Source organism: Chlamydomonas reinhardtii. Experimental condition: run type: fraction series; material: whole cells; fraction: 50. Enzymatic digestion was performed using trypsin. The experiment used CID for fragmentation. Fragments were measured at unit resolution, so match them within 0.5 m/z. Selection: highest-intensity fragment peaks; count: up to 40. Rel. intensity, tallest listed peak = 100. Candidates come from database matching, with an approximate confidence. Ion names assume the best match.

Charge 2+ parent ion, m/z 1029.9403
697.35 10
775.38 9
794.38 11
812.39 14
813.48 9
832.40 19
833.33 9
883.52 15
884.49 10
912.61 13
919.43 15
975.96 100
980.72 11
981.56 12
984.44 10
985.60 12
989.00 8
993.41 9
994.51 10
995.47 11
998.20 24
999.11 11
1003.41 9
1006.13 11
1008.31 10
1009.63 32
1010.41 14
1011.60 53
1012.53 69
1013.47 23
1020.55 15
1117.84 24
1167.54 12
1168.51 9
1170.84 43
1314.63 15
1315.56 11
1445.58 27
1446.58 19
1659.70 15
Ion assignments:
y13	1445.58
y13 M+1	1446.58
y8	832.40
y15	1659.70
y10	1020.55
y9	919.43
y12	1314.63
y11	1167.54
y12 M+1	1315.56
y11 M+1	1168.51
y8 M+1	833.33
y7	775.38
y10-NH3	1003.41
Top hit: NGEVTLMM(+15.99)M(+15.99)TSGGDEADLR - moderate, 80% / NGEVTLM(+15.99)MM(+15.99)TSGGDEADLR - very low, 10%
Protein: Carbamoyl phosphate synthase arginine-specific large chain, chloroplastic (CHLRE_08g358580v5, A0A2K3DGA4) | Protein positions: 1099-1117 | Precursor neutral mass: 2057.866 Da